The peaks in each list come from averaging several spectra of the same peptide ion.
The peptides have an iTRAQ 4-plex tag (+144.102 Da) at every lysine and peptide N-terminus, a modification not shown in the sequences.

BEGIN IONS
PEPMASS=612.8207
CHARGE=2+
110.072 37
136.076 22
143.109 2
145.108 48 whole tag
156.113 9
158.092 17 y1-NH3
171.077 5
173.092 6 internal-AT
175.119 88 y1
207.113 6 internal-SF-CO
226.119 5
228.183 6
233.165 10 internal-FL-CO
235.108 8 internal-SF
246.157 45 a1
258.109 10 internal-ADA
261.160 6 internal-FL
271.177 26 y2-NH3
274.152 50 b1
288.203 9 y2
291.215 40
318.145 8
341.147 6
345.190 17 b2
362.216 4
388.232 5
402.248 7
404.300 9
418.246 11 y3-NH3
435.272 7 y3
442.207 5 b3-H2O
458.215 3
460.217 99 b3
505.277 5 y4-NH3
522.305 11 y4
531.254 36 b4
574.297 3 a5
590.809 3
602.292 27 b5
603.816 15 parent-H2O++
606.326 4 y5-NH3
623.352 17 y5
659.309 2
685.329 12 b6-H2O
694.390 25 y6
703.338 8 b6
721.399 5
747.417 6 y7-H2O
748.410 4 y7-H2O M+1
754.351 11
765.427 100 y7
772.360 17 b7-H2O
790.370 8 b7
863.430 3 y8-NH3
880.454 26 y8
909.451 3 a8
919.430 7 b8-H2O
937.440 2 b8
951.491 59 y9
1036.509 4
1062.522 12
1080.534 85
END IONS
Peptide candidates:
1. EADAATSFLR - very strong
Monoisotopic mass: 1223.6268 Da
Intensity explained: 75%
Stretches of unproven order: none

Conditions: Material from Plasmodium falciparum was analysed. Peptide fragmentation: HCD.